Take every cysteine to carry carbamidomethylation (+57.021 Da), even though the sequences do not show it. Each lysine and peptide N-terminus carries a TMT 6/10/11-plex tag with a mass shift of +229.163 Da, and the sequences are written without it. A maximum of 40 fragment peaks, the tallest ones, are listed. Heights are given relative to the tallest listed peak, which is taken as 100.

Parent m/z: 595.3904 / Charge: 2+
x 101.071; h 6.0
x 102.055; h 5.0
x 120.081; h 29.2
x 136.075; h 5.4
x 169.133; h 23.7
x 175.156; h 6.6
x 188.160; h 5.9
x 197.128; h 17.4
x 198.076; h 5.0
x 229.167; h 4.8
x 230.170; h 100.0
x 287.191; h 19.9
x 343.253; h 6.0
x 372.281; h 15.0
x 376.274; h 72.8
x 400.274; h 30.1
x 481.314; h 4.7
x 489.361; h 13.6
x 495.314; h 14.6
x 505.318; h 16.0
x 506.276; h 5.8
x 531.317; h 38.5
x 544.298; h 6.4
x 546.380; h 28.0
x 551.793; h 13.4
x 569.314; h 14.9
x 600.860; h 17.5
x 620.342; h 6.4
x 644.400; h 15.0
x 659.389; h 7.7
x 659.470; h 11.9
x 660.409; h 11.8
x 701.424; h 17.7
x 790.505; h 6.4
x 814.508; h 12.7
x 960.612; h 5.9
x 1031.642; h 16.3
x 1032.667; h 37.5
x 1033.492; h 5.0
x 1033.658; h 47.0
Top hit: GLMLGIK
Confidence in the match: firm, 99%
Runners-up: none close
Chemical formula: C49[13C]8H102N10[15N]2O12S; Precursor error: -0.6 ppm; Explained intensity: 52%; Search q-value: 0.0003; Protein match: Acetylornithine aminotransferase (argD, A0A3T1CEM2); Protein positions: 330-336; Order taken from the database: none
Explained peaks: 230.17 cleaved tag, 287.19 b1, 372.28 a2, 376.27 y1, 400.27 b2, 489.36 y2, 531.32 b3, 546.38 y3, 644.40 b4, 659.47 y4, 701.42 b5, 790.51 y5, 814.51 b6

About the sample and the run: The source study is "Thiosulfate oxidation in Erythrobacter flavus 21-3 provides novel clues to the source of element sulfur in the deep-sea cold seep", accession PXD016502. This one is from Qipengyuania flava. The study asks how the cold-seep bacterium Erythrobacter flavus 21-3, which lacks the Sox complex, oxidises thiosulfate and makes zero-valent sulfur. TMT proteomics compared cells grown in 2216E medium with or without 40 mM thiosulfate, harvested at 18 h and 36 h, in three biological replicates. Candidate genes were then tested with knockout mutants. Recorded for this sample: strain: 21-3; genome: CP032228; material: cells; genotype: wild type; medium: 2216E marine broth in artificial seawater. Proteins were cut into peptides with trypsin. Acquired on Q Exactive Plus with HCD.